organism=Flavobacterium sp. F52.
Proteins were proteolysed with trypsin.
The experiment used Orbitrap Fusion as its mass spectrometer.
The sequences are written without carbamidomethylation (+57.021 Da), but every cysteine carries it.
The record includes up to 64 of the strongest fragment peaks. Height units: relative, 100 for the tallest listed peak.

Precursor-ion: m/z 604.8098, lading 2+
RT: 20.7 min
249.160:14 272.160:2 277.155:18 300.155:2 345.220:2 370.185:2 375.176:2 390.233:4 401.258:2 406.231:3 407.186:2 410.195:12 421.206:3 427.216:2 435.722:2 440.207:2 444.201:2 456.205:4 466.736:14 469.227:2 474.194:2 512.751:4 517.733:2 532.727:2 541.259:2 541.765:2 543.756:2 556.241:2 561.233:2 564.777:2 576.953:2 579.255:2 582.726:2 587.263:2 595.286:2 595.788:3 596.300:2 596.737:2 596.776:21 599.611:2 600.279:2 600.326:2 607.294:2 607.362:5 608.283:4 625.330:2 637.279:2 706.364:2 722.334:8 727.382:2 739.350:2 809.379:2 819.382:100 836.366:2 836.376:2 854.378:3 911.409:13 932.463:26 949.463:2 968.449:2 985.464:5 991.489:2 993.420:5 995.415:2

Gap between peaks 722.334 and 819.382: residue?
The spacing comes out at 97.048. That corresponds to proline (P), residue mass 97.053.

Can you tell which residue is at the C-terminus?
Lysine, written K.

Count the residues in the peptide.
Residues: 11.

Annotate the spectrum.
249.160 a2 | 277.155 b2 | 390.233 b3 | 406.231 y4 | 410.195 y8++ | 466.736 y9++ | 596.300 parent-NH3++ | 608.283 y6 | 722.334 y7 | 819.382 y8 | 932.463 y9

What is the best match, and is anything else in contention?
* YIIPNSDASTK	99%

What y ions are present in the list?
y4, y6, y7, y8 and y9.

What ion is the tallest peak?
Identity of m/z 819.382: y8 - the last 8 residues (PNSDASTK), charge 1+.